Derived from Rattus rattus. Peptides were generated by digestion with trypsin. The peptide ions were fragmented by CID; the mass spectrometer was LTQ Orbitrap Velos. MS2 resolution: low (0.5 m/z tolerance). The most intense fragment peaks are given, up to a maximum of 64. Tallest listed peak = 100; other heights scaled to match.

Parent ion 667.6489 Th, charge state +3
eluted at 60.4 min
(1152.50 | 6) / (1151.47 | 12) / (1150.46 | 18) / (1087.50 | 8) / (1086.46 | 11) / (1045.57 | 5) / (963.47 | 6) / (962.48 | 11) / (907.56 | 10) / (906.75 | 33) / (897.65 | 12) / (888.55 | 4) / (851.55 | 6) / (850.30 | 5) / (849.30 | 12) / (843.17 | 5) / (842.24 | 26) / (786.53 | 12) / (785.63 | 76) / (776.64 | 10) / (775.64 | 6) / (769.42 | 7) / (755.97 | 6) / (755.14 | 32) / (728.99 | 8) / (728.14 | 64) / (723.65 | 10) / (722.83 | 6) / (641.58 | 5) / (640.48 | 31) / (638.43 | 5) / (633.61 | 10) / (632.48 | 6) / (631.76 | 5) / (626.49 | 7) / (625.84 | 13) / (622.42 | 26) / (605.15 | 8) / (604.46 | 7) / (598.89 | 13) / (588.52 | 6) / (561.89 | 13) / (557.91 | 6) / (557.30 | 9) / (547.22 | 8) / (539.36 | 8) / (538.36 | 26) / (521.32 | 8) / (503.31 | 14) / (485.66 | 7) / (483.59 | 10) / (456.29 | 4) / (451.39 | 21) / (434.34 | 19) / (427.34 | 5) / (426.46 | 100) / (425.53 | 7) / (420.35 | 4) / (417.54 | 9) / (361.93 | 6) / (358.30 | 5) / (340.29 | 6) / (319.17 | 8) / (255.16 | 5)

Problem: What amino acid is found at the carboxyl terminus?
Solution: Lysine, written K.

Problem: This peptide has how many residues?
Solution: It contains 13 residues.

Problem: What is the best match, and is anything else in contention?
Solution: [Acetyl]-M[Oxidation]ELDFGHFDERDK[iTRAQ8plex] (firm)

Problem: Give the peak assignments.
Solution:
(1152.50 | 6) [?] / (1151.47 | 12) [b9 13C] / (1150.46 | 18) [b9] / (1087.50 | 8) [?] / (1086.46 | 11) [?] / (1045.57 | 5) [?] / (963.47 | 6) [?] / (962.48 | 11) [?] / (907.56 | 10) [?] / (906.75 | 33) [y12(2+)] / (897.65 | 12) [y12-H2O(2+)] / (888.55 | 4) [b7] / (851.55 | 6) [y4] / (850.30 | 5) [?] / (849.30 | 12) [?] / (843.17 | 5) [?] / (842.24 | 26) [y11(2+)] / (786.53 | 12) [?] / (785.63 | 76) [y10(2+)] / (776.64 | 10) [?] / (775.64 | 6) [?] / (769.42 | 7) [?] / (755.97 | 6) [?] / (755.14 | 32) [?] / (728.99 | 8) [?] / (728.14 | 64) [y9(2+)] / (723.65 | 10) [?] / (722.83 | 6) [?] / (641.58 | 5) [?] / (640.48 | 31) [b10(2+)] / (638.43 | 5) [?] / (633.61 | 10) [?] / (632.48 | 6) [?] / (631.76 | 5) [?] / (626.49 | 7) [?] / (625.84 | 13) [y7(2+)] / (622.42 | 26) [?] / (605.15 | 8) [?] / (604.46 | 7) [?] / (598.89 | 13) [?] / (588.52 | 6) [?] / (561.89 | 13) [y11(3+)] / (557.91 | 6) [?] / (557.30 | 9) [y6(2+)] / (547.22 | 8) [b4] / (539.36 | 8) [?] / (538.36 | 26) [?] / (521.32 | 8) [?] / (503.31 | 14) [?] / (485.66 | 7) [?] / (483.59 | 10) [?] / (456.29 | 4) [?] / (451.39 | 21) [y1] / (434.34 | 19) [y1-NH3] / (427.34 | 5) [?] / (426.46 | 100) [y4(2+)] / (425.53 | 7) [?] / (420.35 | 4) [?] / (417.54 | 9) [?] / (361.93 | 6) [y3(2+)] / (358.30 | 5) [?] / (340.29 | 6) [?] / (319.17 | 8) [b2] / (255.16 | 5) [?]